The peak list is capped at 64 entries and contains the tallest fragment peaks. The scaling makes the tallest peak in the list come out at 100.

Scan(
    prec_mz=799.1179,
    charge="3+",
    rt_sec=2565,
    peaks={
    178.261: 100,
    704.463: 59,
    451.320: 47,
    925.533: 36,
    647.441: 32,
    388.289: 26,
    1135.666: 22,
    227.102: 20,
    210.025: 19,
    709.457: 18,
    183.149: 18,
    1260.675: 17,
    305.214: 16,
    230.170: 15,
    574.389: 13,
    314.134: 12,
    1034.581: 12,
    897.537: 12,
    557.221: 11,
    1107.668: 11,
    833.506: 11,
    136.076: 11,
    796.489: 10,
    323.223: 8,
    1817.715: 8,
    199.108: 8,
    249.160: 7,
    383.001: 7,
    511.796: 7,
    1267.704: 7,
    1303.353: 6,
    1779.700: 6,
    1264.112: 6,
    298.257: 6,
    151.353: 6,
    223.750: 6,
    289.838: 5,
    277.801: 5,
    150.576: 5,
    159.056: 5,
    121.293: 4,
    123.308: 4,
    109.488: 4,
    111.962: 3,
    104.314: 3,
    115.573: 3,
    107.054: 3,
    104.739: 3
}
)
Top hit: YLK[+304.2071]SEPIPESNEGPVK[+304.2071], 0.99
PTMs: a TMTpro tag on K3 and a TMTpro tag on K16
Elemental formula: C96[13C]14H177N21[15N]4O33
Calculated monoisotopic mass: 2394.3292 Da
Mass error: +1.1 ppm
Bonds covered: 10 of 15
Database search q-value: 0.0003
Species: Mus musculus
Precursor neutral mass: 2394.332 Da
Ion assignments: 704.463 -> y(4), 451.320 -> y(1), 925.533 -> b(5), 647.441 -> y(3), 1135.666 -> b(7), 227.102 -> int(EP), 709.457 -> b(3), 1260.675 -> y(9), 305.214 -> whole tag, 314.134 -> int(SEP), 1034.581 -> y(7), 897.537 -> a(5), 557.221 -> int(PESNE), 1107.668 -> a(7), 833.506 -> y(5), 136.076 -> Imm-Y, 796.489 -> b(4), 199.108 -> int(EP-CO), 249.160 -> a(2), 511.796 -> b(6)^2

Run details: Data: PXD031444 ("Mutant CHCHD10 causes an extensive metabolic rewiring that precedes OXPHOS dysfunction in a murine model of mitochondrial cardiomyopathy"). The sample comes from Mus musculus. The sample: material: heart. Digest: trypsin. Measured on Orbitrap Fusion Lumos (HCD).